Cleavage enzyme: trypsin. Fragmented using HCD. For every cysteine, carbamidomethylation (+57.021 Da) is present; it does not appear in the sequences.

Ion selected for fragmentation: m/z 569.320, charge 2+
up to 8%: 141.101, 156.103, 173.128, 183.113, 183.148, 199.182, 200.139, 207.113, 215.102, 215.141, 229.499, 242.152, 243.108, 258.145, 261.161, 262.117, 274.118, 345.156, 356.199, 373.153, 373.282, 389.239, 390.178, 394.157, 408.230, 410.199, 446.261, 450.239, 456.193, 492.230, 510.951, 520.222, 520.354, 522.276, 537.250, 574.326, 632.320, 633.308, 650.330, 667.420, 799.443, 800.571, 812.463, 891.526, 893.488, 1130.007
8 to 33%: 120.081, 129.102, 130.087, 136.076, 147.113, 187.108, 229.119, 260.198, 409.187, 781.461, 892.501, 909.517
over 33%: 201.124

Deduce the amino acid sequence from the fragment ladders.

Precursor m/z = 569.320, charge = 2+, neutral mass = 1136.625 Da.

The y ions, taken from the C-terminus, build up from water plus a proton (19.018):
y1 147.113: +128.095 = K
y2 260.198: +113.085 = L/I
y3 373.282: +113.084 = L/I
y4 520.354: +147.072 = F
y5 667.420: +147.066 = F
y6 781.461: +114.041 = N
y7 909.517: +128.056 = Q
Last y -> MH+ (whole peptide): 228.12 = a gap (could be D + L/I, or E + V, in either order)

These singly charged ions give only part of the sequence: <228.12>QNFFLLK. Any L could be I.

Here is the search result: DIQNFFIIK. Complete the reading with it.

228.12 Da is DI, whose residues add up to 228.111.
Its calculated mass is 1136.623 Da, and the precursor gives 1136.625.

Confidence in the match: 99%
Fragment annotation:
imm(F) 120.08
y1-H2O+ 129.10
y1-NH3+ 130.09
y1+ 147.11
a2+ 201.12
b2+ 229.12
int. IQ 242.15
int. QN 243.11
y2+ 260.20
int. FI 261.16
int. NF 262.12
y3+ 373.28
int. QNF 390.18
int. FFI 408.23
int. NFF 409.19
y4+ 520.35
int. NFFI 522.28
int. QNFF 537.25
y5+ 667.42
y6+ 781.46
y7-NH3+ 892.50
y7+ 909.52